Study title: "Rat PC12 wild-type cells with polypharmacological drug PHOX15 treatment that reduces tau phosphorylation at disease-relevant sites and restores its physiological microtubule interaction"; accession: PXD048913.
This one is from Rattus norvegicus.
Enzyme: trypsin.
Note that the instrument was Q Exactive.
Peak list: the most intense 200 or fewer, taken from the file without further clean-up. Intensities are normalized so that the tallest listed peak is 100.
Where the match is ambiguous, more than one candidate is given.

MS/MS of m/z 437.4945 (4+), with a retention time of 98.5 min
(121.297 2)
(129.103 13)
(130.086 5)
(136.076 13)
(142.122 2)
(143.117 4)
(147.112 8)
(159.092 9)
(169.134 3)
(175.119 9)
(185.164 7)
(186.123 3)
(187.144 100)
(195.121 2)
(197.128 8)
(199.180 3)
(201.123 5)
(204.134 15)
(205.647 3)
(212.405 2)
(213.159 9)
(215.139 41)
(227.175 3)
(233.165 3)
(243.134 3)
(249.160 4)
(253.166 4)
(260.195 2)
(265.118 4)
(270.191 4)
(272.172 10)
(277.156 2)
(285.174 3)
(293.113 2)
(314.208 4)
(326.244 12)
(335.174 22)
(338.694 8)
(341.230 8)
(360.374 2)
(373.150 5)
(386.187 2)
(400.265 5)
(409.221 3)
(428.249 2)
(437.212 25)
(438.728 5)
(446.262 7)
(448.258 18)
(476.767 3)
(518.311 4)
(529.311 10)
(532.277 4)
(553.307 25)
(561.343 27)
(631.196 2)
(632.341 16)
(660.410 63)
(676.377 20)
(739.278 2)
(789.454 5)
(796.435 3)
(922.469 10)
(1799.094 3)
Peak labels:
- 175.119: y1+
- 272.172: y2+
- 400.265: y3+
- 529.311: y4+
- 676.377: y5+
- 338.694: y5++
- 789.454: y6+
- 476.767: y7++
- 409.221: y13++++
- 270.191: b2+
- 341.230: b3+
- 553.307: b5+
- 277.156: b5++
- 532.277: y8-H2O++
- 253.166: b2-NH3+
- 136.076: immonium Y
Suggested sequence: LRAPDLEYLFEKPR
Conf.: 99%
Close rivals: nothing close
Modified residues: none | Calculated mass: 1745.9465 Da | Precursor mass error: +1.4 ppm | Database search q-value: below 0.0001 | Taxon: Rattus norvegicus | Precursor neutral mass: 1745.949 Da
Probably co-isolated: TLVLLMGK, 2+, precursor 437.78. Ions: y1+ 147.112, y2+ 204.134, b2+ 215.139, b3+ 314.208, y3+ 335.174, y4+ 448.258, y5+ 561.343, y6+ 660.410